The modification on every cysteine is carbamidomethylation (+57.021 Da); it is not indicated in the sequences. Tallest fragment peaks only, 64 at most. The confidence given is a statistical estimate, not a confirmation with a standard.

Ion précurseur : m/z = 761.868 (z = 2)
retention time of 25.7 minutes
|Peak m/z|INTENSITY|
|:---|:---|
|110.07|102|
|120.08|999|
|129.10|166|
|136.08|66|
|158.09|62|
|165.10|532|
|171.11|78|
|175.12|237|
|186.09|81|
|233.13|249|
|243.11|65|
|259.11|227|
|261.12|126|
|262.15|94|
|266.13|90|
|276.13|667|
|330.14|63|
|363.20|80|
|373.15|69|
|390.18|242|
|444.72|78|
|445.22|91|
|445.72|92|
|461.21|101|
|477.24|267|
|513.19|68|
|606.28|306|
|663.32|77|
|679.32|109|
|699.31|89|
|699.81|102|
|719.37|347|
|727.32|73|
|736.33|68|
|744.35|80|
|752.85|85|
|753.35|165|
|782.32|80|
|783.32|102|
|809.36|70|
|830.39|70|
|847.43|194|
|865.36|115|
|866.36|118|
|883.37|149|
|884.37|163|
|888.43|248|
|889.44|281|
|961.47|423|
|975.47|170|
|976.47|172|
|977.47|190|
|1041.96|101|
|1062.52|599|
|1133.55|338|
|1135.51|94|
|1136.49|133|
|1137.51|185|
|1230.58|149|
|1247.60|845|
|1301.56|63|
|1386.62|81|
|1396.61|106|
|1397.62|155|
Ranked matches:
#1 FQNATNQLENTSR, firm
Mods: none; Chemical formula: C62H99N21O24; Theoretical neutral mass: 1521.7172 Da; Share of listed intensity explained: 57%; Bond coverage: 11 of 12; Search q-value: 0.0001; Measured neutral mass: 1521.721 Da; Residues the ladder does not order: F1-Q2
Peak assignments:
mz,ion
120.08,immonium F
158.09,y1-NH3+
175.12,y1+
186.09,internal NA
243.11,internal QN
259.11,b2-NH3+
262.15,y2+
276.13,b2+
363.20,y3+
373.15,b3-NH3+
390.18,b3+
461.21,b4+
477.24,y4+
606.28,y5+
679.32,y12-H2O++
719.37,y6+
752.85,precursor-H2O++
753.35,precursor-NH3++
830.39,y7-NH3+
847.43,y7+
961.47,y8+
1062.52,y9+
1133.55,y10+
1230.58,y11-NH3+
1247.60,y11+

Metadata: For digestion, trypsin was used.